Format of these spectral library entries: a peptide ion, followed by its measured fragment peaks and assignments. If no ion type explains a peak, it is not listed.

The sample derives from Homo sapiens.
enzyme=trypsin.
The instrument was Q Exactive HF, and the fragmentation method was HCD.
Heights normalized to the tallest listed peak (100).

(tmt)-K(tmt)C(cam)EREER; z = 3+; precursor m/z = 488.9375
112.087 (20.52) [imm. R-NH3]  157.108 (10.57) [y1-H2O]  158.093 (17.59) [y1-NH3]  175.119 (100.00) [y1]
230.170 (53.00) [whole tag]  286.151 (7.63) [y2-H2O]  294.218 (5.50) [b1 2+]  304.161 (33.89) [y2]
415.193 (5.47) [y3-H2O]  433.204 (6.36) [y3]  438.753 (6.26) [b3 2+]  483.262 (38.35) [precursor-NH3 3+]
508.292 (7.67) [b4-NH3 2+]  516.805 (6.26) [b4 2+]  572.813 (10.11) [b5-NH3 2+]
Confidence in the match: firm, 99%

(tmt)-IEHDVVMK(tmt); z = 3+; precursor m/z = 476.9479
110.072 (100.00) [imm. H]  187.108 (7.41) [internal-DV-CO]  215.103 (2.02) [internal-DV]  230.170 (50.50) [whole tag]
253.093 (6.47) [internal-HD]  267.109 (2.75) [internal-EH]  296.177 (2.83) [b3-H2O 2+]  305.181 (47.89) [b3 2+]
315.259 (7.81) [a1]  343.254 (15.76) [b1]  353.689 (2.49) [b4-H2O 2+]  362.695 (74.06) [b4 2+]
376.275 (35.73) [y1]  444.301 (11.82) [a2]  472.297 (86.01) [b2]  507.316 (45.20) [y2]
581.362 (3.83) [a3]  606.385 (23.78) [y3]  609.356 (8.42) [b3]  705.453 (4.27) [y4]
724.383 (19.75) [b4]  820.480 (1.89) [y5]
Confidence in the match: firm, 99%

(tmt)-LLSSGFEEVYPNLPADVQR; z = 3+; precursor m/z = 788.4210
120.081 (97.17) [imm. F]  136.076 (86.82) [imm. Y]  158.092 (8.61) [y1-NH3]  175.119 (51.42) [y1]
183.113 (8.50) [internal-LS-H2O]  184.108 (11.27) [internal-PN-CO]  201.123 (8.61) [internal-LS]  212.103 (82.23) [internal-PN]
230.170 (57.13) [whole tag]  241.082 (18.90) [internal-EE-H2O]  259.092 (19.32) [internal-EE]  277.118 (12.23) [internal-FE]
284.124 (27.39) [internal-PAD]  286.151 (11.24) [y2-NH3]  303.178 (8.80) [y2]  315.259 (11.29) [a1]
325.187 (21.19) [internal-PNL]  343.253 (31.84) [b1]  375.167 (8.14) [internal-YPN]  383.192 (11.72) [internal-PADV]
402.246 (65.14) [y3]  456.338 (32.98) [b2]  517.272 (7.57) [y4]  543.371 (17.54) [b3]
588.310 (10.56) [y5]  612.392 (8.39) [b4-H2O]  630.403 (25.12) [b4]  668.336 (11.47) [y6-NH3]
669.412 (11.49) [b5-H2O]  685.362 (100.00) [y6]  687.424 (84.67) [b5]  798.446 (18.54) [y7]
806.498 (26.81) [a6]  834.493 (58.20) [b6]  912.490 (17.50) [y8]  935.540 (14.60) [a7]
963.536 (68.36) [b7]  1009.542 (97.66) [y9]  1064.584 (18.85) [a8]  1092.578 (83.54) [b8]
1172.605 (16.74) [y10]  1191.647 (13.45) [b9]
Confidence in the match: firm, 99%

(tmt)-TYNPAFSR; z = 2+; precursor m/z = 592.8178
112.087 (5.63) [imm. R-NH3]  120.081 (17.68) [imm. F]  136.076 (14.61) [imm. Y]  158.092 (13.33) [y1-NH3]
175.119 (30.51) [y1]  230.170 (100.00) [whole tag]  245.125 (6.70) [y2-NH3]  262.151 (4.69) [y2]
303.223 (5.61) [a1]  331.217 (11.91) [b1]  392.192 (4.24) [y3-NH3]  466.287 (4.19) [a2]
494.281 (12.56) [b2]  560.283 (8.62) [y5-NH3]  577.309 (13.40) [y5]  580.330 (5.31) [a3]
608.324 (56.67) [b3]  705.377 (5.89) [b4]  748.418 (4.18) [a5]  776.414 (12.69) [b5]
854.416 (6.67) [y7]
Confidence in the match: firm, 99%